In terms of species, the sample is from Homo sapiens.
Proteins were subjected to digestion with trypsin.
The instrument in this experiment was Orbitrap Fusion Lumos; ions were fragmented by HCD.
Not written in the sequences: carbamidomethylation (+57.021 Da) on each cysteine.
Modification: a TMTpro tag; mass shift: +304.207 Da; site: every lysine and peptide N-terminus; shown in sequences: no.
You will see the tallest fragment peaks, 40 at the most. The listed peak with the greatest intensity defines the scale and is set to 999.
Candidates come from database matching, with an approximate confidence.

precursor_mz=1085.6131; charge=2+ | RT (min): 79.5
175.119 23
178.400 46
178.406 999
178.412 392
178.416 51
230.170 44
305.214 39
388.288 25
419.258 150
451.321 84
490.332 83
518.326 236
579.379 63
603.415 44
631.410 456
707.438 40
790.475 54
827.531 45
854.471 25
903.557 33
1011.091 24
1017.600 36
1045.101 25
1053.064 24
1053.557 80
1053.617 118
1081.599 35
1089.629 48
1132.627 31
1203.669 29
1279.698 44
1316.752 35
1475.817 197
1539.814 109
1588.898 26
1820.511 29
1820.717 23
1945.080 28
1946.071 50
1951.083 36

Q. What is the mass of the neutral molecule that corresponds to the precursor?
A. 2169.212 Da, where the mass equals 2 times (m/z − 1.00728).

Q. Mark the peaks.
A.
  451.321 y(1)
  579.379 y(2)
  707.438 y(3)
  854.471 y(4)
  1081.599 y(6)
  1539.814 y(10)
  419.258 b(1)
  518.326 b(2)
  631.410 b(3)
  827.531 b(5)
  1089.629 b(7)
  1203.669 b(8)
  1316.752 b(9)
  790.475 y(4)-CH4SO
  903.557 y(5)-CH4SO
  1017.600 y(6)-CH4SO
  1132.627 y(7)-CH4SO
  1279.698 y(8)-CH4SO
  1475.817 y(10)-CH4SO
  1588.898 y(11)-CH4SO
  490.332 a(2)
  603.415 a(3)
  1053.617 precursor-CH4SO(2+)
  305.214 cleaved tag

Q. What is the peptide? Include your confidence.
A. NVLPVFDNLM[+15.9949]QQK
Posterior probability: 0.99